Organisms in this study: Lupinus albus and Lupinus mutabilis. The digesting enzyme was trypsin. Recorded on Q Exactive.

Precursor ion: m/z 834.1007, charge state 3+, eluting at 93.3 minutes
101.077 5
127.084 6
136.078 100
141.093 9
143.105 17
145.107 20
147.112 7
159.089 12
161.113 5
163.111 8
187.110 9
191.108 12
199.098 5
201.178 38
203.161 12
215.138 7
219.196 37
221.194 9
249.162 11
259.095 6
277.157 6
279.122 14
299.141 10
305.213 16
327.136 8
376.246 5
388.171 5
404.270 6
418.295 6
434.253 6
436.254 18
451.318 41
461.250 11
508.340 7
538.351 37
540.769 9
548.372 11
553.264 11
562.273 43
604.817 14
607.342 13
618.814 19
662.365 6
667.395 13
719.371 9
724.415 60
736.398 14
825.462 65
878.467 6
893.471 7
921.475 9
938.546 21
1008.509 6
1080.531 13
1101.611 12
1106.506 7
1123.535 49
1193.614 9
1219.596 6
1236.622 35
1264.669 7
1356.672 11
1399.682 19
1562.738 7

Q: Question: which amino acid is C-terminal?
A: Lysine, symbol K.

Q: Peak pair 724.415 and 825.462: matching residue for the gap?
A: Observed difference: 101.047. Matching residue: threonine (T). Residue mass: 101.048.

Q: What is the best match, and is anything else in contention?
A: M(ox)K(itraq8)EGQNDIYYITGESK(itraq8)
How sure: 99%

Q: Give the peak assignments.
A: 136.08 -> imm(Y) | 825.46 -> y5 | 724.42 -> y4 | 1123.54 -> b7 | 562.27 -> b7++ | 451.32 -> y1 | 538.35 -> y2 | 1236.62 -> b8 | 938.55 -> y6 | 1399.68 -> b9 | 618.81 -> b8++ | 305.21 -> whole tag | 667.40 -> y3 | 1101.61 -> y7 | 249.16 -> int. IY-CO | 553.26 -> b7-H2O++ | 299.14 -> int. YY-CO | 327.14 -> int. YY | 215.14 -> int. IT | 1106.51 -> b7-NH3 | 1264.67 -> y8 | 1562.74 -> b10 | 1219.60 -> b8-NH3 | 277.16 -> int. IY | 1008.51 -> b6

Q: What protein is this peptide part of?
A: Putative Heat shock protein Hsp90 family (Lalb_Chr04g0247761, A0A6A4QMP5, Lupinus albus), residues 455 to 470; it is shared, with other genes numbering 2.